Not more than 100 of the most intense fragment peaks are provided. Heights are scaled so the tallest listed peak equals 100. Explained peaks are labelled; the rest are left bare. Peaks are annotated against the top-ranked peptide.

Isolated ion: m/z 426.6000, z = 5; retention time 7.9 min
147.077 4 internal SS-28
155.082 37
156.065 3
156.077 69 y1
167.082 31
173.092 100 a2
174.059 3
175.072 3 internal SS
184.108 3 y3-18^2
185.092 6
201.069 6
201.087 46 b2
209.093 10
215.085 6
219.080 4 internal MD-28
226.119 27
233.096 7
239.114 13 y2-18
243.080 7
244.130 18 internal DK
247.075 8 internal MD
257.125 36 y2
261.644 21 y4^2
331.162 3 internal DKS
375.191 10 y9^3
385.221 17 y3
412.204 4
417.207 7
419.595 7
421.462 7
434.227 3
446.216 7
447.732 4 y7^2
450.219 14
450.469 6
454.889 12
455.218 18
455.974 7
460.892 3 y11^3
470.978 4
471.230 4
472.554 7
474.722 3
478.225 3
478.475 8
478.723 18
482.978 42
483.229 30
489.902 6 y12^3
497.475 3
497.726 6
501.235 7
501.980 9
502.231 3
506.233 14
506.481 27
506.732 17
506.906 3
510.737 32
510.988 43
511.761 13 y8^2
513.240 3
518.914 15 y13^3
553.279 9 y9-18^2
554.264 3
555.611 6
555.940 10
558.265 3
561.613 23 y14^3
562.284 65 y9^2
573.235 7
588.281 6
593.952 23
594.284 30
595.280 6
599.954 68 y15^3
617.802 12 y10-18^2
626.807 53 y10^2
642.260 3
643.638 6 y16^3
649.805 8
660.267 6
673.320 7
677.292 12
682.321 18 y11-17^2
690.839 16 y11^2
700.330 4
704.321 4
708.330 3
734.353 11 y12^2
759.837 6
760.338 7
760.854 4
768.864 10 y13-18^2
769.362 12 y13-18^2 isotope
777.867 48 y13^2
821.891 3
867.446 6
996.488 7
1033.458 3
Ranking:
* AEMDKSSQETQRSEHKTH (prob. 99%)
PTMs: none
Molecular formula: C84H137N29O34S
Precursor mass error: +1.5 ppm
Share of listed intensity explained: 52%
Bonds covered: 14 of 17
Protein match: Perilipin-2 (PLIN2, Q99541)
Position in protein: 420-437
Protein's organism: Homo sapiens

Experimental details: The sample originates from Homo sapiens. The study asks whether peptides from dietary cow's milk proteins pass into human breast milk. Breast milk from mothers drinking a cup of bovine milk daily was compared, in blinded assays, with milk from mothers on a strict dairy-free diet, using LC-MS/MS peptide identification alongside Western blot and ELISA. Recorded for this sample: material: breast milk. Precursors were fragmented using HCD.